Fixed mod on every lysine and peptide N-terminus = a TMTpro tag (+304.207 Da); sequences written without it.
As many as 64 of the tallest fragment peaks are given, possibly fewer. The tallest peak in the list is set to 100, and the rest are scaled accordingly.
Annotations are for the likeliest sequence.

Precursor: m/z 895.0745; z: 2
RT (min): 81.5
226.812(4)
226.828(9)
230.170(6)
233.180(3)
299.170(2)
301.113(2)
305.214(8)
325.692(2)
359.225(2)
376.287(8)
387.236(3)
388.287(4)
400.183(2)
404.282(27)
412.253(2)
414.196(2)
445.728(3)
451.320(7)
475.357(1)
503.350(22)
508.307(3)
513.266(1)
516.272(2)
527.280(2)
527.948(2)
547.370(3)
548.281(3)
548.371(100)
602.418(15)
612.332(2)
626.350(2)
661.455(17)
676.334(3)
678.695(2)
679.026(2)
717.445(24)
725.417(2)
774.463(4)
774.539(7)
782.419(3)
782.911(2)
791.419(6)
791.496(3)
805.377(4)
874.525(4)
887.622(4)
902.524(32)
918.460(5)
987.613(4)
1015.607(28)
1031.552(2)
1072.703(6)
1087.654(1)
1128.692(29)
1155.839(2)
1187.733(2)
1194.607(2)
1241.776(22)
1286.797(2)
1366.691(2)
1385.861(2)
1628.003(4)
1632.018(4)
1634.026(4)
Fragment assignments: y1 +K (451.320), y2 +P (548.371), y3 +L (661.455), y4 +L (774.539), y5 +I (887.622), y7 +GQ (1072.703), y8 +D (1187.733), y9 +V (1286.797), y10 +V (1385.861), b1 +V (404.282), b2 +V (503.350), b3 +V (602.418), b4 +D (717.445), b5 +G (774.463), b6 +Q (902.524), b7 +I (1015.607), b8 +L (1128.692), b9 +L (1241.776), a1 (376.287), a2 (475.357), a6 (874.525), a7 (987.613), internal GQI (299.170), internal DGQ (301.113), internal VDGQ (400.183), internal GQIL (412.253), internal DGQI (414.196), cleaved tag (305.214)
Best match: VVVDGQILLPK (confidence 0.99)
Modified residues: only the fixed ones
Formula: C71[13C]14H147N15[15N]4O21
Calculated monoisotopic mass: 1788.1370 Da
Precursor mass error: -1.4 ppm
Intensity explained: 78%
Bonds covered: 10 of 10
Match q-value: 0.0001
From protein: Putative pilus assembly transmembrane protein (PilQ, Q6MRH2)
Taxon: Bdellovibrio bacteriovorus
Residues the ladder does not order: none

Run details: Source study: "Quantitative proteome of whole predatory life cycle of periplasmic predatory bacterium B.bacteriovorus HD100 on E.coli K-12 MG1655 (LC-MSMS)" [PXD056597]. organism=Bdellovibrio bacteriovorus HD100. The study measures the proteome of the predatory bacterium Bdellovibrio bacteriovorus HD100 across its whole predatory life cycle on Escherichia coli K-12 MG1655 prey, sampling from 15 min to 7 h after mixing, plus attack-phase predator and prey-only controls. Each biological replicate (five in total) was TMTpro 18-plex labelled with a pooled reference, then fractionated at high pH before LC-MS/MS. Sample conditions: strain: HD100 and K-12 MG1655; material: cell pellet; genotype: wild type; medium: Ca/HEPES buffer. For digestion, trypsin was used. Tandem mass spectra were obtained on Orbitrap Fusion Lumos.